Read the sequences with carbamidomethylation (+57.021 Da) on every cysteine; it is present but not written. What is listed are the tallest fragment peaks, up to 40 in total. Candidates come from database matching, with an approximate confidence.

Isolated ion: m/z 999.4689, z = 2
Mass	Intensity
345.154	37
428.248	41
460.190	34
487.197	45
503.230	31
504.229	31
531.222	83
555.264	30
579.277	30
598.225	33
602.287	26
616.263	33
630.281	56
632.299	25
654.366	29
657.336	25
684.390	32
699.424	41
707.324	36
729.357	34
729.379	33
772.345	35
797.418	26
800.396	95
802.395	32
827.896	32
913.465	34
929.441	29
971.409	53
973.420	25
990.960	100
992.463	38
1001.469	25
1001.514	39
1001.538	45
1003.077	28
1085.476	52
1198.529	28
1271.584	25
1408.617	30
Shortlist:
#1 CIAGEVVALNEAESNHER [90%]
Mass error: -2.0 ppm
Share of listed intensity explained: 39%
Precursor neutral mass: 1996.923 Da
Residues the ladder does not order: C1-A3, G4-E5, E11-S14, N15-R18
Annotation:
555.264 y4
971.409 y8
1085.476 y9
1198.529 y10
345.154 b3
531.222 b5
630.281 b6
729.357 b7
800.396 b8
913.465 b9
990.960 parent-NH3++

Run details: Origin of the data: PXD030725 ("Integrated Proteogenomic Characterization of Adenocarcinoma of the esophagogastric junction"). Source organism: Homo sapiens. Conditions of this sample: material: esophagogastric junction tissue. Cleavage enzyme: trypsin. Mass spectrometer used: autoflex.